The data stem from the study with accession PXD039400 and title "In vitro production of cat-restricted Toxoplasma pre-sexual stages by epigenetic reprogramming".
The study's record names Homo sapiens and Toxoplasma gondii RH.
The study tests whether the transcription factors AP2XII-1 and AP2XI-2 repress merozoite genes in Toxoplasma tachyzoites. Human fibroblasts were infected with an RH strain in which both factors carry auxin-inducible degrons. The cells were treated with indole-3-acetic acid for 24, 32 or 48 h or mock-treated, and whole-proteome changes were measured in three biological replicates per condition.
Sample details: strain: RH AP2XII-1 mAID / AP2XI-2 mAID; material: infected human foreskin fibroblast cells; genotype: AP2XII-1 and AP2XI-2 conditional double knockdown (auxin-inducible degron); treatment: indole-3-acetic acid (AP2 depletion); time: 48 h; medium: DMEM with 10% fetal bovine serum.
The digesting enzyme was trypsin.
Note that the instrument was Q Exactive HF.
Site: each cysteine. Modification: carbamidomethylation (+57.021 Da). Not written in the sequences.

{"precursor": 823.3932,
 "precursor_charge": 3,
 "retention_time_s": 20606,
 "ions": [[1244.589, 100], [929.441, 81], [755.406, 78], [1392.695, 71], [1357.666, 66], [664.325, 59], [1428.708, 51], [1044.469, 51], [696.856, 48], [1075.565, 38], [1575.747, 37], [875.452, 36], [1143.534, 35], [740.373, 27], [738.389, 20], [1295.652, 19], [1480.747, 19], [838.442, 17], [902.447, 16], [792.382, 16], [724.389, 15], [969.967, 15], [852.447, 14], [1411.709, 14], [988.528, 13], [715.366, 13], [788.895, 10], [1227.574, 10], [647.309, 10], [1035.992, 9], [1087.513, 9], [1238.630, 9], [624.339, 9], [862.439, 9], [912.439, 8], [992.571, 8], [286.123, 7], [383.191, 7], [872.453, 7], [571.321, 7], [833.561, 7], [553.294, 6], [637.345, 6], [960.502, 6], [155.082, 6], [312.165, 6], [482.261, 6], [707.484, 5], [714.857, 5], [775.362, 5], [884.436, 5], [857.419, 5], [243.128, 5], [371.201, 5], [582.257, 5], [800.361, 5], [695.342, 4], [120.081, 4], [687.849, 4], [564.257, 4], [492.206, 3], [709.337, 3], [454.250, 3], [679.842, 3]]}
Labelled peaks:
  664.325 y5
  792.382 y6
  929.441 y7
  1044.469 y8
  1143.534 y9
  1244.589 y10
  1357.666 y11
  1428.708 y12
  714.857 y12^2
  969.967 y16^2
  155.082 b2
  286.123 b3
  775.362 y6-NH3
  120.081 Imm-F
Interpretation: GPMLMTDFFALTVDHQPFNMR
Confidence in the match: 99%
Competing matches: none found
Modifications: none
Theoretical neutral mass: 2467.1487 Da
Precursor mass error: +3.7 ppm
Matched intensity: 42%
Likely interfering peptide: DPVAVAAVELLEQNLM(+15.99)PSPGELR (3+, m/z 822.10): b4 383.191, b5 482.261, y5 571.321, b7 624.339, y7 755.406, b9 852.447, y8 902.447